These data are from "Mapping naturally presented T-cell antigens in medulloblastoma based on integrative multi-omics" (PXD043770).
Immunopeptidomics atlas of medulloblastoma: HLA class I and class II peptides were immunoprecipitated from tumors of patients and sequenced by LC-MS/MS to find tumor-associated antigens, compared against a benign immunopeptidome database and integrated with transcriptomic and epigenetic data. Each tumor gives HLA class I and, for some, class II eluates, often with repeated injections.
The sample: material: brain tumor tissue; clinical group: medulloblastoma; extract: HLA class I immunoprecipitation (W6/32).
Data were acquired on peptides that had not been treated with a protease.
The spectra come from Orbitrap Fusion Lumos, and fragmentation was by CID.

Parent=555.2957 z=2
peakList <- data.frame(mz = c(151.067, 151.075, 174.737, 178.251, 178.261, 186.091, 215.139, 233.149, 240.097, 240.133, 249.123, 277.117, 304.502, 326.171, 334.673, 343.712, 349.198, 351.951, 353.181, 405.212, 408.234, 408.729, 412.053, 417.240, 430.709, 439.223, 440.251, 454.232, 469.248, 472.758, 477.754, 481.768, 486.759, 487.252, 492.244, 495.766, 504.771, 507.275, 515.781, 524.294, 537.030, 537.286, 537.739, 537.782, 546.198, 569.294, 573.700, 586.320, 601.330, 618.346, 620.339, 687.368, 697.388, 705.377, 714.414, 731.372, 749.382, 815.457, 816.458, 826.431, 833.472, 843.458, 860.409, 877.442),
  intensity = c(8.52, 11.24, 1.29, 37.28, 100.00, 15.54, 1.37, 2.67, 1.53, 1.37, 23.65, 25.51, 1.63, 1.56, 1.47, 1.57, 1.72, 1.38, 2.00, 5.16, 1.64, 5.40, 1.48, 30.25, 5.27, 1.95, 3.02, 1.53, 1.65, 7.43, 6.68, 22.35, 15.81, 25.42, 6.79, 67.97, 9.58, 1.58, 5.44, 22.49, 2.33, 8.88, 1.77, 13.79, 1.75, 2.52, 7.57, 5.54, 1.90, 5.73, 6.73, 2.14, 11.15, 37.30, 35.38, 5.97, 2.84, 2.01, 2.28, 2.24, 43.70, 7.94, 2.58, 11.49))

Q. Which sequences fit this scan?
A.
- FEKSKEQLT [99%]

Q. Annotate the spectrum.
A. 215.139 -> y2-H2O, 233.149 -> y2, 249.123 -> a2, 277.117 -> b2, 405.212 -> b3, 408.234 -> y7-H2O++, 408.729 -> y7-NH3++, 417.240 -> y7++, 430.709 -> b7-NH3++, 439.223 -> b7++, 472.758 -> y8-H2O++, 486.759 -> b8-H2O++, 487.252 -> b8-NH3++, 492.244 -> b4, 495.766 -> b8++, 618.346 -> y5, 620.339 -> b5, 687.368 -> y6-H2O, 705.377 -> y6, 731.372 -> b6-H2O, 749.382 -> b6, 815.457 -> y7-H2O, 833.472 -> y7, 860.409 -> b7-NH3, 877.442 -> b7

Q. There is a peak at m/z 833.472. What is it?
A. m/z 833.472 represents y7, namely the last 7 residues (KSKEQLT), charge 1+.

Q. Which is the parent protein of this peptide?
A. Apolipoprotein A-II (APOA2, P02652), residues 65 to 73.

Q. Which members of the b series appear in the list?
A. b2, b3, b4, b5, b6, b7 and b8.